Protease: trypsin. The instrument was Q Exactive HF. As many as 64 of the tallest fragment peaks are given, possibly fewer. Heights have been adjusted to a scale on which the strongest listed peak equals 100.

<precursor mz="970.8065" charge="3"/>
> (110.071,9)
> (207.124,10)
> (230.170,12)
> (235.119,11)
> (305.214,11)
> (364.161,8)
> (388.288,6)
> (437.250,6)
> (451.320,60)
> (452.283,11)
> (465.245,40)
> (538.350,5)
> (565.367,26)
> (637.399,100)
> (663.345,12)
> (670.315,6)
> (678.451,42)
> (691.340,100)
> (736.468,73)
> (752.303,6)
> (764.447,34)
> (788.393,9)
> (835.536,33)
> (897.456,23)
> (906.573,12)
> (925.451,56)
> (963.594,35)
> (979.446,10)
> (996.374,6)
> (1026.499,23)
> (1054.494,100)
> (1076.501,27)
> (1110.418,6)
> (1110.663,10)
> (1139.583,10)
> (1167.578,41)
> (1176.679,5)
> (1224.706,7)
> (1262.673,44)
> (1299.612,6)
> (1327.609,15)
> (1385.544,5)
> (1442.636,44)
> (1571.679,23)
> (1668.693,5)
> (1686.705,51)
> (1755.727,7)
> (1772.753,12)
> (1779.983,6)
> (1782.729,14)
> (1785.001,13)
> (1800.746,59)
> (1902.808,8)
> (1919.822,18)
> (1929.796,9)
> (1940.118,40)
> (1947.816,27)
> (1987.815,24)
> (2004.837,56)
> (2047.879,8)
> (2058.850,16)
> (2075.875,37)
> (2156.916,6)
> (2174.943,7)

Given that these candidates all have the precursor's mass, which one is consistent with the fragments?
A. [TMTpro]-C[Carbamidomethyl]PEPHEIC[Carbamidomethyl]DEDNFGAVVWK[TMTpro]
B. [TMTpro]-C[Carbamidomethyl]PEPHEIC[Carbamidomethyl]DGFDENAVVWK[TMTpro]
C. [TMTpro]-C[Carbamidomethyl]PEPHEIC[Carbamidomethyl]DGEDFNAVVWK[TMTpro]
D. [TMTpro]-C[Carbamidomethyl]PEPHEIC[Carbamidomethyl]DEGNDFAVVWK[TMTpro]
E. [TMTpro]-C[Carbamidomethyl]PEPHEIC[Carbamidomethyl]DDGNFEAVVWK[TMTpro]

Result: A, [TMTpro]-C[Carbamidomethyl]PEPHEIC[Carbamidomethyl]DEDNFGAVVWK[TMTpro]. For the b and y ions, the match counts are 23 for A, 16 for B, 16 for C, 17 for D and 16 for E.

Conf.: confident, 99%
Identified fragments: 451.320: y1, 637.399: y2, 736.468: y3, 835.536: y4, 906.573: y5, 963.594: y6, 1110.663: y7, 1224.706: y8, 465.245: b1, 691.340: b3, 788.393: b4, 925.451: b5, 1054.494: b6, 1167.578: b7, 1327.609: b8, 1442.636: b9, 1571.679: b10, 1686.705: b11, 1800.746: b12, 1947.816: b13, 2004.837: b14, 2075.875: b15, 2174.943: b16, 1668.693: b11-H2O, 1782.729: b12-H2O, 1929.796: b13-H2O, 1987.815: b14-NH3, 2058.850: b15-NH3, 2156.916: b16-H2O, 437.250: a1, 663.345: a3, 897.456: a5, 1026.499: a6, 1139.583: a7, 1299.612: a8, 1772.753: a12, 1919.822: a13, 2047.879: a15, 207.124: int PH-CO, 235.119: int PH, 364.161: int EPH, 752.303: int PHEIC[Carbamidomethyl]D, 110.071: Imm-H, 305.214: cleaved tag